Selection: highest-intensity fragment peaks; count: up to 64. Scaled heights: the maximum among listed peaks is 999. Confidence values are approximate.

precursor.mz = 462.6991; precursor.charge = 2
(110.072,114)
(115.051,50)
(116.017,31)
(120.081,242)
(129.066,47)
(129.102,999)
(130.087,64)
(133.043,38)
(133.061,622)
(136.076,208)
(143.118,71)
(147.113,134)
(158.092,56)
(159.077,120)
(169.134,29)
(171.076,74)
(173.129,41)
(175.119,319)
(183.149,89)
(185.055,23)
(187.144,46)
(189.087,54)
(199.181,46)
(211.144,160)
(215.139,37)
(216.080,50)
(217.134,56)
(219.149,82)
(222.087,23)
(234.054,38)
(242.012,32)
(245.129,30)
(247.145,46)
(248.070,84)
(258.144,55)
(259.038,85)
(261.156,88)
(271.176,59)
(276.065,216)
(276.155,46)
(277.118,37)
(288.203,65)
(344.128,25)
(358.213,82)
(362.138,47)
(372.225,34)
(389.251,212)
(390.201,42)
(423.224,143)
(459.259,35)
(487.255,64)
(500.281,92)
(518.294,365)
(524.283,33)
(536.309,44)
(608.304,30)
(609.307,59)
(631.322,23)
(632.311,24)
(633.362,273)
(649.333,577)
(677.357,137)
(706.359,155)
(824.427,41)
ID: DC(+57.02)METIR 99%
PTMs: carbamidomethylation on C2; Formula: C35H61N11O14S2; Theoretical neutral mass: 923.3841 Da; Cleavages seen: 5 of 6; Order not shown by the fragments: D1-C2
Fragment assignments:
133.043 immonium C(cam)
158.092 y1-NH3
175.119 y1
248.070 a2
271.176 y2-NH3
276.065 b2
288.203 y2
344.128 int(MET-H2O)
362.138 int(MET)
372.225 y3-NH3
389.251 y3
500.281 y4-H2O
518.294 y4
631.322 y5-H2O
632.311 y5-NH3
649.333 y5

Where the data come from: Species in the dataset: Spodoptera frugiperda and Trichoplusia ni. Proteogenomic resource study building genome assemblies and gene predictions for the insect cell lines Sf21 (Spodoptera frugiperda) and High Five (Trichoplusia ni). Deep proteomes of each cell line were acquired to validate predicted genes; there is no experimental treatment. Sample details: strain: Sf21; material: cells; extract: tryptic peptides, high pH reversed-phase prefractionated; method: MaxQuant Andromeda peak list, HCD FTMS. Protein cleavage by trypsin. Multiply charged fragments may be listed at their singly charged m/z, since the data were charge-deconvoluted.